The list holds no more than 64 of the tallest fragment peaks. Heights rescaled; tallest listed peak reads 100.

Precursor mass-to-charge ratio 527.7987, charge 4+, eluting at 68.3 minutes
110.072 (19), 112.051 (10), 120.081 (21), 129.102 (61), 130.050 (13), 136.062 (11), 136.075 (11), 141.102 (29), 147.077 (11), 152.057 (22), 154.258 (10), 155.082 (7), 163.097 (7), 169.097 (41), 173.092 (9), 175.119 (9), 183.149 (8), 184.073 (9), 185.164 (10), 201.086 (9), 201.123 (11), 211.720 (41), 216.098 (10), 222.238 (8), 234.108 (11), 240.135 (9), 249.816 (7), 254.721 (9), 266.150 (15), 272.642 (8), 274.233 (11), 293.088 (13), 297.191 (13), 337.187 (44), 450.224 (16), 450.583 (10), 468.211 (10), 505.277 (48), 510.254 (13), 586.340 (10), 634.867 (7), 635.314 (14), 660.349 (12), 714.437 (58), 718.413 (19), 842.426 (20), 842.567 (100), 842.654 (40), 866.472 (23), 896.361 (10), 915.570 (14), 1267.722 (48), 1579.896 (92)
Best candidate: PAPAPAPAPAPAKPKEEKIDL (good)
Formula: C97H158N24O28; Precursor mass error: -1.0 ppm; Intensity explained: 26%; Bond coverage: 6 of 20; Species: Homo sapiens; Order not shown by the fragments: P1-A2, P5-A6, P7-A8, P9-A10, P11-L21
Fragment assignments: [(505.277, "b6"), (1267.722, "y11"), (337.187, "b4"), (169.097, "b2"), (141.102, "a2"), (866.472, "b18-NH3++"), (718.413, "y13++"), (266.150, "b3"), (297.191, "PAK internal"), (240.135, "APA internal")]

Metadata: Sample species: Homo sapiens. Conditions of this sample: material: wound fluid; method: Q Exactive HF-X, label free, data-dependent acquisition. The experiment did not involve protease digestion of the sample.